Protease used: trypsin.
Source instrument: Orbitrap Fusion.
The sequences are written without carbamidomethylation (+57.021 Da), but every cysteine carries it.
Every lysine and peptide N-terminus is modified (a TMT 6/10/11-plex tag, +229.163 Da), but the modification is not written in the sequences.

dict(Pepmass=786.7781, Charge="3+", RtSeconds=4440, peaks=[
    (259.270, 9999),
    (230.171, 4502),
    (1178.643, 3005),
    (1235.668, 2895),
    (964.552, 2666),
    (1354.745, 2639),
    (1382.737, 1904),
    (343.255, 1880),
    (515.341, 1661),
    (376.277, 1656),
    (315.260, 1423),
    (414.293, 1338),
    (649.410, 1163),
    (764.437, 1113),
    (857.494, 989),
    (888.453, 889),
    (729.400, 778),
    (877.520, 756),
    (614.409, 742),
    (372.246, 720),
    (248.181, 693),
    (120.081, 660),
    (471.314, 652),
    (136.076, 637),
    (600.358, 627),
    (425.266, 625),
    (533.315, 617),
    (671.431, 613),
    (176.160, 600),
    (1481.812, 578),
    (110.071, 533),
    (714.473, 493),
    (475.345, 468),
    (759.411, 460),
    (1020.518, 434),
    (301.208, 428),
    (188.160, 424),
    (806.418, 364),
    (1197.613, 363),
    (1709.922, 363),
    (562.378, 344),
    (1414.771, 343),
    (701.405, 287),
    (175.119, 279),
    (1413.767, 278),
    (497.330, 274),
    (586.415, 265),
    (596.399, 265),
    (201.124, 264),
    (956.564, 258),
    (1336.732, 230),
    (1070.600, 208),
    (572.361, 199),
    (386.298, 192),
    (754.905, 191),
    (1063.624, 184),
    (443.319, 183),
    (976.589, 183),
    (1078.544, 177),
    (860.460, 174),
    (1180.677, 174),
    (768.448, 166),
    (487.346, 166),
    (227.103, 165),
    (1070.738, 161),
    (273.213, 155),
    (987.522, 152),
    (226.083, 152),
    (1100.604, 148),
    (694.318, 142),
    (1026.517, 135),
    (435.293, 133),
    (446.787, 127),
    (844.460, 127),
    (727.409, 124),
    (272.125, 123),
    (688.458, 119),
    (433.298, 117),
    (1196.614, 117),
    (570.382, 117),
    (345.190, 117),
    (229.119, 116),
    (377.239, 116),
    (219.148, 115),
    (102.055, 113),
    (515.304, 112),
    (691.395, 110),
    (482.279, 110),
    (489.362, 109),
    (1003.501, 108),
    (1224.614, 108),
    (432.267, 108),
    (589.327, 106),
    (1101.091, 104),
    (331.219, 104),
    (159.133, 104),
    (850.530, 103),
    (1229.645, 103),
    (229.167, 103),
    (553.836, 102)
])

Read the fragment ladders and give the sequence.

The 3+ precursor at m/z 786.7781 corresponds to a neutral mass of 2357.312 Da.

y-ion series, C-terminus onward, starting at 19.018 (water plus a proton):
y1 376.277: +357.259 = K(+229.16)
y2 475.345: +99.068 = V
y3 562.378: +87.033 = S
y4 649.410: +87.032 = S
y5 764.437: +115.027 = D
y6 877.520: +113.083 = L/I
y7 976.589: +99.069 = V
y9 1180.677: +204.088 = perhaps F + G (order unknown)
From the end of the y ladder to the whole peptide (MH+): 1177.64 = an unassigned stretch

From a start of one proton (1.007), the b ions read from the N-terminal end:
b1 377.239: +376.232 = F with the terminal +229.16
b? 964.552: +587.313 = an unassigned stretch
b? 1063.624: +99.072 = V
b? 1178.643: +115.019 = D
b? 1235.668: +57.025 = G
b? 1382.737: +147.069 = F
b? 1481.812: +99.075 = V
b? 1709.922: +228.110 = perhaps D + L/I, or E + V, or M + P (order unknown)

Partial sequence: F(587.313 Da)VDGFVLDSSVK. Each L may be isoleucine.

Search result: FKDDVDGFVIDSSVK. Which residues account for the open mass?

- K[TMT6plex]DD: calculated 587.312, observed 587.313
Its calculated mass is 2357.309 Da, and the precursor gives 2357.312.

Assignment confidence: 0.99
Matched peaks: 376.277 is y1+ | 475.345 is y2+ | 562.378 is y3+ | 649.410 is y4+ | 764.437 is y5+ | 877.520 is y6+ | 976.589 is y7+ | 1180.677 is y9+ | 377.239 is b1+ | 425.266 is b3++ | 964.552 is b4+ | 1063.624 is b5+ | 1178.643 is b6+ | 1235.668 is b7+ | 1382.737 is b8+ | 1481.812 is b9+ | 1709.922 is b11+ | 1354.745 is a8+ | 272.125 is int(VDG) | 120.081 is imm. F | 230.171 is intact tag